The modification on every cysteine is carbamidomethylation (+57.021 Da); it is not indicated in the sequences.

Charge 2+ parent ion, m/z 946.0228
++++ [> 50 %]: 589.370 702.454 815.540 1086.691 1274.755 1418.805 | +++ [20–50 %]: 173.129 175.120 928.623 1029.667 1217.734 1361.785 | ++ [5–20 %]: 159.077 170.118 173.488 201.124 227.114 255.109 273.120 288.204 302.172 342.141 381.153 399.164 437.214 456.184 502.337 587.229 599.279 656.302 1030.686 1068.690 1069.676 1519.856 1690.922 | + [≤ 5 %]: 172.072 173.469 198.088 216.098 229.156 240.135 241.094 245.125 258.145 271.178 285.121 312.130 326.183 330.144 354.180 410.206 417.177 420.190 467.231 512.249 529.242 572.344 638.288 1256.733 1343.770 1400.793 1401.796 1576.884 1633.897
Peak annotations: 175.120 is y1 +R; 288.204 is y2 +I; 502.337 is y3 +K(+86.04); 589.370 is y4 +S; 702.454 is y5 +I; 815.540 is y6 +L; 928.623 is y7 +L; 1029.667 is y8 +T; 1086.691 is y9 +G; 1217.734 is y10 +M; 1274.755 is y11 +G; 1361.785 is y12 +S; 1418.805 is y13 +G; 1519.856 is y14 +T; 1576.884 is y15 +G; 1633.897 is y16 +G; 1690.922 is y17 +G; 201.124 is b2 +SL; 258.145 is b3 +G; 271.178 is y2-NH3; 572.344 is y4-NH3; 1068.690 is y9-H2O; 1256.733 is y11-H2O; 1343.770 is y12-H2O; 1400.793 is y13-H2O; 240.135 is b3-H2O; 354.180 is b5-H2O; 512.249 is b7-H2O; 599.279 is b8-H2O; 656.302 is b9-H2O; 173.129 is a2; 159.077 is internal GT; 172.072 is internal GGG; 198.088 is internal GGT-H2O; 216.098 is internal GGT; 273.120 is internal GGGT; 302.172 is internal SK(+86.04); 1401.796 is y13-H2O isotope
Shortlist:
1) SLGGGTGSGMGTLLISK(+86.04)IR | 0.90
Mods: hydroxyisobutyrylation on K17
Calculated mass: 1890.0244 Da
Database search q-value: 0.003

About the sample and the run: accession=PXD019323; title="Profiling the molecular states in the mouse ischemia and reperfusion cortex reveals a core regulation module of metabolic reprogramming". The analysed material came from Mus musculus. Enzymatic digestion was performed using trypsin. Spectra from Q Exactive Plus, fragmentation method HCD.